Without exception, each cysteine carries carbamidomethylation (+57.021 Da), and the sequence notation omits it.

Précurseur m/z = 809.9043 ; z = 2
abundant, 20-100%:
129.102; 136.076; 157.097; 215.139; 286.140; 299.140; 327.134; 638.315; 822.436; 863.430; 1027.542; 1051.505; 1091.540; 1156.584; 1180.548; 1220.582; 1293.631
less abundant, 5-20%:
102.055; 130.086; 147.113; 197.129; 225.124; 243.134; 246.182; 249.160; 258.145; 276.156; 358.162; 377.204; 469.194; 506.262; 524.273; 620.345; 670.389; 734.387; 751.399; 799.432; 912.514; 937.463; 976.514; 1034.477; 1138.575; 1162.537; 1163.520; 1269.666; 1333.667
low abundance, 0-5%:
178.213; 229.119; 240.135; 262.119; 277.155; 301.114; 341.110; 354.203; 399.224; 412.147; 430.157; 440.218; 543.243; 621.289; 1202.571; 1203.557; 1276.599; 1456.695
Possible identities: {"GVELEDLENNM[+15.9949]LVK": "confident, 99%"}
Theoretical neutral mass: 1617.7920 Da
Observed mass: 1617.794 Da
Order not shown by the fragments: G1-V2, N10-L12
Peak identities: {"y1 +K": 147.11, "y2 +V": 246.18, "y5 +NM[+15.9949]L": 620.35, "y6 +N": 734.39, "y7 +E": 863.43, "y8 +L": 976.51, "y9 +D": 1091.54, "y10 +E": 1220.58, "y11 +L": 1333.67, "b2 +GV": 157.10, "b3 +E": 286.14, "b4 +L": 399.22, "y1-NH3": 130.09, "y6-CH4SO": 670.39, "y7-CH4SO": 799.43, "y8-CH4SO": 912.51, "y9-CH4SO": 1027.54, "y10-CH4SO": 1156.58, "y10-H2O": 1202.57, "y10-NH3": 1203.56, "y11-CH4SO": 1269.67, "a2": 129.10, "a3": 258.15, "int. LED": 358.16, "immonium E": 102.06}

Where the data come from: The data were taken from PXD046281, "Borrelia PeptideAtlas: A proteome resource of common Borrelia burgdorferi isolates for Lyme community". The biological source of the sample is Borreliella burgdorferi. Sample details: run type: fraction series; strain: B31-5A4; extract: total proteome, high pH reversed-phase fractionation; fraction: fraction 12.